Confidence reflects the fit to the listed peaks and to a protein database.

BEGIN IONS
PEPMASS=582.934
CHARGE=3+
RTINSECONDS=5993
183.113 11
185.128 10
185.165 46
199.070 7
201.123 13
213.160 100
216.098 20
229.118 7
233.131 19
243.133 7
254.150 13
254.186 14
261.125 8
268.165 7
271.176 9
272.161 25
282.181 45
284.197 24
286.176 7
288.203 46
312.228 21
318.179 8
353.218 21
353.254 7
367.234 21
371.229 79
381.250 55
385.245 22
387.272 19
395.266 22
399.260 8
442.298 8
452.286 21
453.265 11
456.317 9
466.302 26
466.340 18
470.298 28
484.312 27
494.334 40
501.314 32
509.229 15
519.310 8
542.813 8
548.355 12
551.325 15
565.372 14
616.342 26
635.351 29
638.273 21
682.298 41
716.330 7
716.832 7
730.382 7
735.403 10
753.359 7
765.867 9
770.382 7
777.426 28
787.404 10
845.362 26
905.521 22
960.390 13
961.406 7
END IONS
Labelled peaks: b2-NH3 at 199.070, b2 at 216.098, y2-NH3 at 271.176, y2 at 288.203, y3 at 387.272, y4 at 501.314, y5 at 616.342, b6 at 682.298, y6 at 730.382, y7-NH3 at 770.382, y7 at 787.404, b7 at 845.362, b8 at 960.390
Call: SQVTLEYDGNDNVLR plus an aluminium ion in place of three protons (+23.958 Da), site not determined (fairly confident)
Protein match: S-adenosylmethionine synthase (metK, Q8KEG7)
Protein's organism: Chlorobaculum tepidum
Precursor neutral mass: 1745.780 Da

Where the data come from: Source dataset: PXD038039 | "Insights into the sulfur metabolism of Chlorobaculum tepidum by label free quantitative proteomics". Source species: Chlorobaculum tepidum TLS. Label-free proteomics of the green sulfur bacterium Chlorobaculum tepidum at different metabolic states: sulfur production (10 h), start (20 h) and end (40 h) of sulfur consumption after incubation. Whole cell lysates and purified extracellular sulfur globules were analysed. Sample conditions: material: whole cell lysate; time: 40 hours post incubation. Digestion protease: trypsin. Fragmentation | HCD.